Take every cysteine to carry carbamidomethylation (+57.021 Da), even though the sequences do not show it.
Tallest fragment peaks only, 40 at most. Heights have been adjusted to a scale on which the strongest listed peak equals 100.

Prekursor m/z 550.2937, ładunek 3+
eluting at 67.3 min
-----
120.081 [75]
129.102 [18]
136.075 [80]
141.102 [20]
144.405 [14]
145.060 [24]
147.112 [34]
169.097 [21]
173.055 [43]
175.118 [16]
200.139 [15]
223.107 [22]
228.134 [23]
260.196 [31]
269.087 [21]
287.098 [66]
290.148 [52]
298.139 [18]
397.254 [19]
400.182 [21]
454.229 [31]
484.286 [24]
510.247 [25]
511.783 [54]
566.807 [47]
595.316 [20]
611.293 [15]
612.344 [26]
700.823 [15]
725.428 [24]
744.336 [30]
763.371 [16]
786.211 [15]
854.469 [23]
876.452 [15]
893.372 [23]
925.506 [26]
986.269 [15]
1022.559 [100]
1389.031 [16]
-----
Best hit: DGNLVQPAEIQSHLK
Confidence: 0.99
Other possibilities: none in contention
Formula: C71H117N21O24 | Monoisotopic mass: 1647.8580 Da | Share of listed intensity explained: 60% | Backbone bonds with an ion: 12 of 14 | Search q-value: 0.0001 | Order taken from the database: D1-G2, V5-Q6
Ion assignments:
- y_1-H2O, 129.102
- int PA-CO, 141.102
- a_2, 145.060
- y_1, 147.112
- int PA, 169.097
- b_2, 173.055
- int NL-CO, 200.139
- int NL, 228.134
- y_2, 260.196
- b_3-H2O, 269.087
- b_3, 287.098
- int PAE, 298.139
- y_3, 397.254
- b_4, 400.182
- y_4, 484.286
- y_9++, 511.783
- y_10-H2O++, 566.807
- y_5-NH3, 595.316
- y_5, 612.344
- y_6, 725.428
- y_7, 854.469
- y_8, 925.506
- y_9, 1022.559

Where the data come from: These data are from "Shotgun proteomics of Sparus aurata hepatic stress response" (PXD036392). The sample was prepared from Sparus aurata. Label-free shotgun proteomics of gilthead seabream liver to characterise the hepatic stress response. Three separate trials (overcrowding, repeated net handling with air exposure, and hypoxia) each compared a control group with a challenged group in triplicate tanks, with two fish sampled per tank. Conditions of this sample: material: liver; trial: overcrowding; time: 54 days. Digestion: trypsin. Measured on Q Exactive.